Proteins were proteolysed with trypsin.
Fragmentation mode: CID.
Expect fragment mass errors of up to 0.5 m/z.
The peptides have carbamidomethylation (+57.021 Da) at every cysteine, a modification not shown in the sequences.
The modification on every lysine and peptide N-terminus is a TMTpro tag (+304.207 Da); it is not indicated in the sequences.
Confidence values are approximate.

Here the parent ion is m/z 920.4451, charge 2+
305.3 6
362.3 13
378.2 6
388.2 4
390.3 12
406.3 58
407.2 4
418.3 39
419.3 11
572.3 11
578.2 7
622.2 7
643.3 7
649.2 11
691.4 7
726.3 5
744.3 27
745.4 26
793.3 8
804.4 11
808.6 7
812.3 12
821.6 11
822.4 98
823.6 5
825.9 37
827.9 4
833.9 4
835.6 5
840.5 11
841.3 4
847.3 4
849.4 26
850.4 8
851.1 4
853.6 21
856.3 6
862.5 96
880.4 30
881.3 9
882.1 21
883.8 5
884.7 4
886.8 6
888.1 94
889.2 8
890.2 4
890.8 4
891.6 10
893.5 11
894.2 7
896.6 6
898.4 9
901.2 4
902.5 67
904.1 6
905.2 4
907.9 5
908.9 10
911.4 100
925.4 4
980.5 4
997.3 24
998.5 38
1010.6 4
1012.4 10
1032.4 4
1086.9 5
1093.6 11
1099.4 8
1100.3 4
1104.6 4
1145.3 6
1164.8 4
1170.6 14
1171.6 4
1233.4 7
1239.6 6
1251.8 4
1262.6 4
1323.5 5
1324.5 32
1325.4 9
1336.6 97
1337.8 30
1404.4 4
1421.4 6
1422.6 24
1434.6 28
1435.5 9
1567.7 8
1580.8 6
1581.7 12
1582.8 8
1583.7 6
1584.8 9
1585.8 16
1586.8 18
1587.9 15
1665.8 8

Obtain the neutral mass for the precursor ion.
1838.876 Da, which is the difference m/z − 1.00728 multiplied by 2.

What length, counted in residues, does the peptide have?
14 residues long.

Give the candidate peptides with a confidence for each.
TPS(ph)ASSLYASSTQR
Match confidence: high

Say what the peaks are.
578.2 [y5], 649.2 [y6], 812.3 [y7], 925.4 [y8], 1012.4 [y9], 1099.4 [y10], 1170.6 [y11], 1434.6 [y13], 406.3 [b1], 1262.6 [b9], 1665.8 [b13], 1239.6 [y12-H3PO4], 1336.6 [y13-H3PO4], 572.3 [b3-H3PO4], 643.3 [b4-H3PO4], 1010.6 [b7-H2O], 1093.6 [b8-H3PO4], 1251.8 [b10-H3PO4], 1567.7 [b13-H3PO4], 378.2 [a1], 911.4 [prec-H2O(2+)], 407.2 [b1 M+1], 1100.3 [y10 M+1], 1171.6 [y11 M+1], 1435.5 [y13 M+1]

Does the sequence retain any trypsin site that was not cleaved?
No site was missed.

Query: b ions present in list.
b1, b9 and b13.

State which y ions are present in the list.
y5, y6, y7, y8, y9, y10, y11 and y13.

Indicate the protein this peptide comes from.
BAR/IMD domain-containing adapter protein 2-like 2 (Baiap2l2, Q80Y61), residues 298 to 311.